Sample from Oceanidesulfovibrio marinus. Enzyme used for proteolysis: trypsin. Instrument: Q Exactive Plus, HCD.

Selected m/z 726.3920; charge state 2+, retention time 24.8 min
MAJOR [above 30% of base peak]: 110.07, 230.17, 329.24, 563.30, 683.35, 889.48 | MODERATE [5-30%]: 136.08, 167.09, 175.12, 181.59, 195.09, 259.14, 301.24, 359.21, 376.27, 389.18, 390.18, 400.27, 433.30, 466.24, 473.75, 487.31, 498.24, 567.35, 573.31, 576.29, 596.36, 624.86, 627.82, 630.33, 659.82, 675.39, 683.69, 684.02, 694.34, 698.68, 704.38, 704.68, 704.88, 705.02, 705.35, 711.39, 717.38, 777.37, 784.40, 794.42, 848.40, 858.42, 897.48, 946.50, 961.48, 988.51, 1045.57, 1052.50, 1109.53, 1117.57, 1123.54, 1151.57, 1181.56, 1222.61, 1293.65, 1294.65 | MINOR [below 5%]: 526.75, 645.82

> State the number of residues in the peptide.
12 residues in total.

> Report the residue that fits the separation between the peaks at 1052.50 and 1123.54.
With a residue mass of 71.04, alanine (A) matches the gap of 71.04.

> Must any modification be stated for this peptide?
Modified: yes (a TMT 6/10/11-plex tag on the N-terminus).

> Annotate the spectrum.
y5: 563.30
intact tag: 230.17
b7: 889.48
b1: 329.24
y1: 175.12
y11: 1123.54
a1: 301.24
b2: 400.27
precursor-H2O++: 717.38
y10: 1052.50
b8: 946.50
y2-NH3: 259.14
int GVMT: 389.18
y3-NH3: 390.18
b9: 1045.57
b3: 487.31
b5: 675.39
y10++: 526.75

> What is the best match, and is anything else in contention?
{"(+229.16)-VASSTVDGVMTR": "99%"}
Looks chimeric with: (+229.16)-EVDGM(+15.99)AIYGHM(+15.99)DYGK(+229.16), charge 3, m/z 726.02; its peaks: y1 376.27, y2 433.30, b3 573.31, y3 596.36, b4 630.33, y4 711.39, b5 777.37, b6 848.40, y5 858.42, b7 961.48, b9 1181.56